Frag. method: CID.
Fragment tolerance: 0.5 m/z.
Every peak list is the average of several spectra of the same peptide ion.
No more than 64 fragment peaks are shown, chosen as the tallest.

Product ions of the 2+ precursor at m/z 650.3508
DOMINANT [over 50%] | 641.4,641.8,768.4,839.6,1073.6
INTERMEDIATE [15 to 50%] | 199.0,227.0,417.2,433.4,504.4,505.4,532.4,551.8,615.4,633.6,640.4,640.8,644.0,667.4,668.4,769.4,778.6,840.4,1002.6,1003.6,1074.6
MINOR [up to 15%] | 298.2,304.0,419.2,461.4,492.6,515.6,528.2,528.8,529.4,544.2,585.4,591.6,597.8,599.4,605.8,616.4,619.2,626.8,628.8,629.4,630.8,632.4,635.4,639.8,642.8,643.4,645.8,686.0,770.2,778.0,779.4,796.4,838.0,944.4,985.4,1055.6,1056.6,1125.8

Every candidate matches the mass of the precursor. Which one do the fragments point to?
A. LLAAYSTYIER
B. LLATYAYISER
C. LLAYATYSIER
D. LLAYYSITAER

Answer: C

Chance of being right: 99%
Peaks accounted for: p-H2O^2+ at 641.4 | y6 at 768.4 | y7 at 839.6 | y9 at 1073.6 | y4 at 504.4 | y5 at 667.4 | y9 iso1 at 1074.6 | y8 at 1002.6 | y6 iso1 at 769.4 | b6-H2O at 615.4 | b5 at 532.4 | y7 iso1 at 840.4 | y5 iso1 at 668.4 | y4 iso1 at 505.4 | a4 at 433.4 | b6 at 633.6 | y8 iso1 at 1003.6 | y3 at 417.2 | b4 at 461.4 | y9-H2O at 1055.6 | b7 at 796.4 | y9-H2O iso1 at 1056.6 | b6-H2O iso1 at 616.4 | b10 at 1125.8 | b3 at 298.2